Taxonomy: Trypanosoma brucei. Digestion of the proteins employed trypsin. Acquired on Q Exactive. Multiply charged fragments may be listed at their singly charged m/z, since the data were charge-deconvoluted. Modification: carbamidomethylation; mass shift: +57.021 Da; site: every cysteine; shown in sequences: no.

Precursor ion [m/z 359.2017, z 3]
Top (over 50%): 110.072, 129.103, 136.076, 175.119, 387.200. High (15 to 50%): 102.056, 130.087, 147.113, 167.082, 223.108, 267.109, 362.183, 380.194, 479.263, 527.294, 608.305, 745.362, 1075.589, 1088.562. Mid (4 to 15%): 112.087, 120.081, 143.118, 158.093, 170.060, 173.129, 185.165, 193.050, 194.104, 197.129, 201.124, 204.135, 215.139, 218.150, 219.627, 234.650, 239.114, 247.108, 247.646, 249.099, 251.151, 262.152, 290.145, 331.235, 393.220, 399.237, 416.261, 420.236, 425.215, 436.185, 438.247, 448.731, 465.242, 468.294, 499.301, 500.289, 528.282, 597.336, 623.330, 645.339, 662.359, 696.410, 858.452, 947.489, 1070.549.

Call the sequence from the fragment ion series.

A neutral mass of 1074.583 Da follows from the precursor at m/z 359.2017 with charge 3+.

y ions in order from the C-terminus, measured from water plus a proton (19.018):
y1 147.113: +128.095 = K
y2 218.150: +71.037 = A
y3 331.235: +113.085 = L/I
y4 468.294: +137.059 = H
y5 597.336: +129.042 = E
y6 696.410: +99.074 = V
End of the y ladder to MH+: 379.18 = an unassigned stretch

Beginning at a proton (1.007), read the b ions from the N-terminus:
b2 267.109: +266.102 = perhaps E + H (order unknown)
b3 380.194: +113.085 = L/I
b4 479.263: +99.069 = V
b5 608.305: +129.042 = E
b6 745.362: +137.057 = H
b7 858.452: +113.090 = L/I
Remaining mass between the last b ion and MH+ - H2O: 199.13 = perhaps A + K (order unknown)

Putting the steps together: [gap 266.102]LVEHLAK. This is not a full sequence. Read L as L or I.

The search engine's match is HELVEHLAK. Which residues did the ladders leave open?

266.102 = HE (calculated 266.102)
Calculated mass 1074.582 Da; observed 1074.583 Da.

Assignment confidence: 99%
Peak labels: 102.06 imm. E; 110.07 imm. H; 129.10 y1-H2O; 130.09 y1-NH3; 147.11 y1; 201.12 y2-NH3; 218.15 y2; 234.65 y4++; 239.11 a2; 249.10 b2-H2O; 267.11 b2; 331.24 y3; 362.18 b3-H2O; 380.19 b3; 465.24 b8++; 468.29 y4; 479.26 b4; 597.34 y5; 608.31 b5; 696.41 y6; 745.36 b6; 858.45 b7; 1075.59 p